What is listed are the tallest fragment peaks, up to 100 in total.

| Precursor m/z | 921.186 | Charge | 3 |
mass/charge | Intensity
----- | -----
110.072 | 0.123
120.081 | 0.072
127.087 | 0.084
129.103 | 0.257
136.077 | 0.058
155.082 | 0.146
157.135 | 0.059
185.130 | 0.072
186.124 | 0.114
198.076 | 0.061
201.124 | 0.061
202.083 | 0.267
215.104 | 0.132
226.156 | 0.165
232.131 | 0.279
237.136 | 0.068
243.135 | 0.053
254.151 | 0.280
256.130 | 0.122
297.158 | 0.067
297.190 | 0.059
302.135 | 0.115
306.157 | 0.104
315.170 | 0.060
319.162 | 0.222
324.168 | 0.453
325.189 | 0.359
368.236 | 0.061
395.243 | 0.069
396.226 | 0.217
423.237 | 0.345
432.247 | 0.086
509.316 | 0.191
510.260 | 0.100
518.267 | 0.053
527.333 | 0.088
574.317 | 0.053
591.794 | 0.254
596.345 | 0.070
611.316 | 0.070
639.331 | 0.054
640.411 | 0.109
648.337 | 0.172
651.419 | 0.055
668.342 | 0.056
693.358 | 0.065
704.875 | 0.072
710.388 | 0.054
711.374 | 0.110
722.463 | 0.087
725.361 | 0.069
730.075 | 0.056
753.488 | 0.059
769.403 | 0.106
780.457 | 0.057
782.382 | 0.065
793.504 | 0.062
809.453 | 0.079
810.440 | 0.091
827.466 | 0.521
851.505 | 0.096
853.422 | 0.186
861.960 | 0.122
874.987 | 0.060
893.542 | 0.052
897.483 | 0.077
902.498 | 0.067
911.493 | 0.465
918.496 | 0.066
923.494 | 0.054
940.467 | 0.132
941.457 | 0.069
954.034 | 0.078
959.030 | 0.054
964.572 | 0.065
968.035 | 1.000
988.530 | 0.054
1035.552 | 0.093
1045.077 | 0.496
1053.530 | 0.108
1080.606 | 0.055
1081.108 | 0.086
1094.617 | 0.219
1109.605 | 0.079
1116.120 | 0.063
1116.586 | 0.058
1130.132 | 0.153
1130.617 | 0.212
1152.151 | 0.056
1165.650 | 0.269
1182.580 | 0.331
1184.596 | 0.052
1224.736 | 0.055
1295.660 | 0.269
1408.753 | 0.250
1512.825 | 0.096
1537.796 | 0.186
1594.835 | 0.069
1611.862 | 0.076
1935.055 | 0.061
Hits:
1. VSHVSTGGGASLELLEGKVLPGVAALSNV	high
PTMs: none
Molecular formula: C121H205N33O40
Theoretical neutral mass: 2760.5022 Da
Bond coverage: 22 of 28
Observed mass: 2760.536 Da
Fragment matches:
m/z 968.04: b20^2
m/z 827.47: y9
m/z 1045.08: b22^2
m/z 911.49: b19^2
m/z 324.17: b3
m/z 325.19: PGVA internal
m/z 423.24: b4
m/z 1182.58: b13
m/z 254.15: PGV internal
m/z 232.13: y2
m/z 1295.66: b14
m/z 1165.65: b25^2
m/z 202.08: SN internal
m/z 591.79: b13^2
m/z 1408.75: b15
m/z 319.16: y3
m/z 1094.62: b23^2
m/z 396.23: PGVAA internal
m/z 1537.80: b16
m/z 853.42: b10
m/z 648.34: b14^2
m/z 1130.13: b24^2
m/z 155.08: PG internal
m/z 215.10: y2-NH3
m/z 110.07: H immonium
m/z 861.96: b18^2
m/z 302.14: y3-NH3
m/z 186.12: GK internal
m/z 1053.53: b12
m/z 769.40: b16^2
m/z 306.16: b6^2
m/z 810.44: y9-NH3
m/z 432.25: y4
m/z 127.09: PG-CO internal
m/z 809.45: y9-H2O
m/z 185.13: AL internal
m/z 704.88: b15^2
m/z 611.32: b6
m/z 395.24: a4
m/z 725.36: b8
m/z 1594.84: b17
m/z 237.14: HV internal
m/z 297.16: b6-H2O^2
m/z 902.50: b19-H2O^2
m/z 782.38: b9
m/z 201.12: SL internal
m/z 1935.06: b20
m/z 315.17: EGK internal
m/z 157.14: AL-CO internal
m/z 668.34: b7
m/z 1224.74: y13
m/z 959.03: b20-H2O^2
m/z 639.33: b14-H2O^2
m/z 243.14: LE internal
m/z 574.32: y6
m/z 518.27: b12-H2O^2

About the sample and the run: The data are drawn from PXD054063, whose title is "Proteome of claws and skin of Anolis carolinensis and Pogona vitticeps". Organisms in this study: Anolis carolinensis and Pogona vitticeps. Recorded for this sample: material: back skin. Enzyme: trypsin. Recorded with HCD fragmentation (instrument: Orbitrap Exploris 480).